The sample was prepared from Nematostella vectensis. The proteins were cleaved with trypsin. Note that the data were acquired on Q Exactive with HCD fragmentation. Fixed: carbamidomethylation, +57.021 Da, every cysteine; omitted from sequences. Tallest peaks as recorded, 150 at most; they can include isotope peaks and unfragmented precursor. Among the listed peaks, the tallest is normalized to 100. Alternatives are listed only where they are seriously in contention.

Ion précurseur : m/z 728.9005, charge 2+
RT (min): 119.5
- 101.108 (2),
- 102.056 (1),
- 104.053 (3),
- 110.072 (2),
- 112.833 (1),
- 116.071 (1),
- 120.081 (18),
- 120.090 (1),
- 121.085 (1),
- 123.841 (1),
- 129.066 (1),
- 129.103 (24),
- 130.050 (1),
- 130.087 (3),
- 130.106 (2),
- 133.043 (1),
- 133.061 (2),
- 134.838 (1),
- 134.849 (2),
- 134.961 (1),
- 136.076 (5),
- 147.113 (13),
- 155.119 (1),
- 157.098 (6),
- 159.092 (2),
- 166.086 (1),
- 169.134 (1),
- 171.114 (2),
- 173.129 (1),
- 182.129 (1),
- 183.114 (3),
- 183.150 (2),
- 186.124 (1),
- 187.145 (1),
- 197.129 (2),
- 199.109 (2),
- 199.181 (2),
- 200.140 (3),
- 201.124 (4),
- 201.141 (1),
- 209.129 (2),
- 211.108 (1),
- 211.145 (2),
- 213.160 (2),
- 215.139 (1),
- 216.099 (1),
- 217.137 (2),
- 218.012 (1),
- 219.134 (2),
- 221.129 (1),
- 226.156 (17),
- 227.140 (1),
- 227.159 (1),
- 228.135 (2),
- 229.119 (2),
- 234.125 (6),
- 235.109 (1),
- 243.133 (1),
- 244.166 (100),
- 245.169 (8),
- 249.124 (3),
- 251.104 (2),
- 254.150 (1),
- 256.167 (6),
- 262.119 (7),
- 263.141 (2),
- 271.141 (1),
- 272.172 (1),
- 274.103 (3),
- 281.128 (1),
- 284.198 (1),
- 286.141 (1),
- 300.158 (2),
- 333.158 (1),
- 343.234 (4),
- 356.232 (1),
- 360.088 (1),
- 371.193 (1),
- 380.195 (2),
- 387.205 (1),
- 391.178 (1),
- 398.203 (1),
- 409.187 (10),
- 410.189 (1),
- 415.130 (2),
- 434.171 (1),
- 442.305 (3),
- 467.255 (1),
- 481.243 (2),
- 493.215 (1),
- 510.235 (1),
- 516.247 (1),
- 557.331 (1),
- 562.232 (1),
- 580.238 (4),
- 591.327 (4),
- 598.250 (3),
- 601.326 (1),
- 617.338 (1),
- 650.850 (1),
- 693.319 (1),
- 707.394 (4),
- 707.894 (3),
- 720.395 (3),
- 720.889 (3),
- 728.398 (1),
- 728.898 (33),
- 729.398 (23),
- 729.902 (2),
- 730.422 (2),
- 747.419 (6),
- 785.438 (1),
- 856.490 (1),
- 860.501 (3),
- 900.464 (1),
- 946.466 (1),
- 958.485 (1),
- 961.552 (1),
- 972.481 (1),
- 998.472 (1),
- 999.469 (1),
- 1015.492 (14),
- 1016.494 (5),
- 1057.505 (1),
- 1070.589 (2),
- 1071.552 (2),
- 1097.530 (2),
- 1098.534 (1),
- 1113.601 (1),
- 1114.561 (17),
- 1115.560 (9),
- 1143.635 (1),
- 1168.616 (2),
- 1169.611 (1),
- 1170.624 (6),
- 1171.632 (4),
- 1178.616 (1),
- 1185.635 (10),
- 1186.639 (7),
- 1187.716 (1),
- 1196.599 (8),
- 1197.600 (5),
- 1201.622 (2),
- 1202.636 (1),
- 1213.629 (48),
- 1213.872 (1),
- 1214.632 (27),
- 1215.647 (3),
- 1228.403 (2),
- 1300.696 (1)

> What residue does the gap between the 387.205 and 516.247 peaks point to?
It works out to 129.042, which fits glutamate (E) (residue mass 129.043).

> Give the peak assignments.
- 147.113: y1
- 244.166: y2
- 343.234: y3
- 442.305: y4
- 557.331: y5
- 1070.589: y9
- 1201.622: y10
- 1300.696: y11
- 650.850: y11++
- 157.098: b1
- 256.167: b2
- 387.205: b3
- 516.247: b4
- 785.438: b6
- 900.464: b7
- 1015.492: b8
- 1114.561: b9
- 1213.629: b10
- 130.087: y1-NH3
- 226.156: y2-H2O
- 227.140: y2-NH3
- 998.472: b8-NH3
- 1097.530: b9-NH3
- 1196.599: b10-NH3
- 129.103: a1
- 1185.635: a10
- 728.898: parent++
- 169.134: internal VP-CO
- 197.129: internal VP
- 215.139: internal EL-CO
- 243.133: internal EL
- 101.108: Imm-K
- 102.056: Imm-E
- 104.053: Imm-M
- 130.106: a1 isotope
- 227.159: y2-H2O isotope
- 245.169: y2 isotope
- 729.398: parent++ isotope
- 729.902: parent++ 2nd isotope
- 999.469: b8-NH3 isotope
- 1016.494: b8 isotope
- 1098.534: b9-NH3 isotope
- 1115.560: b9 isotope
- 1186.639: a10 isotope
- 1197.600: b10-NH3 isotope
- 1214.632: b10 isotope

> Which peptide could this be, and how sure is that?
(carb)-IVMELRDDVVPK 90%

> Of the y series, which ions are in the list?
y1, y2, y3, y4, y5, y9, y10 and y11.

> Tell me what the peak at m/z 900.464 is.
The identity of the m/z 900.464 peak is b7: the first 7 residues (IVMELRD), charge 1+.